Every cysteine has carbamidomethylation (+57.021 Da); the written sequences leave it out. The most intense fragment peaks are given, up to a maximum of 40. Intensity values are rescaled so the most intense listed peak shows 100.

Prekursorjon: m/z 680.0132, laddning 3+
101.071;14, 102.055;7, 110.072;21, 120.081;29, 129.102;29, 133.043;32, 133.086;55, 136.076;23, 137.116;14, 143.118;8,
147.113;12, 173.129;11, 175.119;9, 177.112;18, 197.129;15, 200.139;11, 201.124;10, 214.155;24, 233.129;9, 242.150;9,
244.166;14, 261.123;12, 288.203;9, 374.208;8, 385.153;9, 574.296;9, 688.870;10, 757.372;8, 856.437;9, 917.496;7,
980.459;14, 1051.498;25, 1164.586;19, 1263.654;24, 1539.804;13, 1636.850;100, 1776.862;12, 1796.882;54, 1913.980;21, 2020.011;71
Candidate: QICPYIVIACQYREPK
Reliability: confident
Modified residues: only the fixed ones; Elemental formula: C91H144N24O25S2; Mass error: +0.1 ppm; Bonds covered: 10 of 15; Species: Gallus gallus; Neutral mass: 2037.018 Da
Labelled peaks: 101.071 a1; 102.055 imm E; 129.102 y1-H2O; 133.043 imm C(cam); 136.076 imm Y; 147.113 y1; 214.155 a2; 233.129 int. PY-CO; 242.150 b2; 244.166 y2; 261.123 int. PY; 374.208 int. PYI; 385.153 b3-NH3; 688.870 y11++; 757.372 b6-H2O; 856.437 b7-H2O; 980.459 y7; 1051.498 y8; 1164.586 y9; 1263.654 y10; 1539.804 y12; 1636.850 y13; 1776.862 b14-H2O; 1796.882 y14

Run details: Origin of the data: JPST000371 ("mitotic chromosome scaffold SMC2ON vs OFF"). Derived from Gallus gallus. Experimental condition: material: mitotic chromosome scaffold; silac mix: SMC2 on versus SMC2 off. The digestion used trypsin. Instrument of acquisition: LTQ Orbitrap Velos.